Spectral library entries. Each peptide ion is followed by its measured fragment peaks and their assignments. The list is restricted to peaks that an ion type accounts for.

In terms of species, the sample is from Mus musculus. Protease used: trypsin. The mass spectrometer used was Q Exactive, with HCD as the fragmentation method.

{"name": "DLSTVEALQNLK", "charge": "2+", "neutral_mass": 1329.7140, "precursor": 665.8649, "mz_array": [101.071,129.102,130.086,147.113,161.092,171.076,189.087,201.123,229.118,243.109,260.197,298.139,300.155,316.151,356.192,374.240,399.187,485.274,502.298,615.380,686.419,797.447,815.462,914.532,1015.576,1102.613], "intensity_array": [0.05,0.10,0.06,0.18,0.07,0.08,0.09,1.00,0.53,0.03,0.07,0.14,0.04,0.07,0.04,0.13,0.21,0.07,0.12,0.14,0.24,0.07,0.48,0.21,0.13,0.11], "ion": ["imm. Q","y(1)-H2O","y(1)-NH3","y(1)","int. ST-CO","int. ST-H2O","int. ST","a(2)","b(2)","int. QN","y(2)","b(3)-H2O","int. VEA","b(3)","int. LQN","y(3)","b(4)-H2O","y(4)-NH3","y(4)","y(5)","y(6)","y(7)-H2O","y(7)","y(8)","y(9)","y(10)"]}
Confidence: confident